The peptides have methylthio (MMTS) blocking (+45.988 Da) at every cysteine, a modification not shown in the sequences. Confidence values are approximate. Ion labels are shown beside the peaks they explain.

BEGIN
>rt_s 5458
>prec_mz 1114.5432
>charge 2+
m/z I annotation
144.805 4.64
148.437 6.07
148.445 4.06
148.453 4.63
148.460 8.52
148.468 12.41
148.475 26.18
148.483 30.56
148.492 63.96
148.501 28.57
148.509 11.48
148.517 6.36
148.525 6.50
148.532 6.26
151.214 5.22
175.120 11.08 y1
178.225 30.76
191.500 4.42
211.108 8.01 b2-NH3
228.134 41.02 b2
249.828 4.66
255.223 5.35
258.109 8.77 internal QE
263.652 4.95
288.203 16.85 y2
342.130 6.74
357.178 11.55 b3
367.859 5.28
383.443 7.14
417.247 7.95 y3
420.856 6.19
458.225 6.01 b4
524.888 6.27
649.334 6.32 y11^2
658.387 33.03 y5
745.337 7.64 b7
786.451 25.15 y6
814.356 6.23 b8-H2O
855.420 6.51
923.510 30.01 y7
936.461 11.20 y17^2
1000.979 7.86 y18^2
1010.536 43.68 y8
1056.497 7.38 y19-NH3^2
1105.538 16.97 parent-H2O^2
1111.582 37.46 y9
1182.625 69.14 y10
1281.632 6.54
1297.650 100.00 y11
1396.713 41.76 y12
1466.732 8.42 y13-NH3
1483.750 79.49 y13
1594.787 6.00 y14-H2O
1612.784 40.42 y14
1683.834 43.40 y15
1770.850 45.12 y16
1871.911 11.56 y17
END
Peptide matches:
  VQETSAESVDATSHQLQELR (confident, 99%)
PTMs: none | Calculated mass: 2227.0717 Da | Precursor error: +0.1 ppm | Explained intensity: 71% | Protein match: MORC family CW-type zinc finger protein 3 (Morc3, F7BJB9) | Protein positions: 684-703 | Neutral mass: 2227.072 Da

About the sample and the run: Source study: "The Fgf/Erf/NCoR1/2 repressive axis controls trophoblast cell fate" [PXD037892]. Origin (species): Mus musculus. The sample was digested using trypsin. Fragment ions were generated by HCD.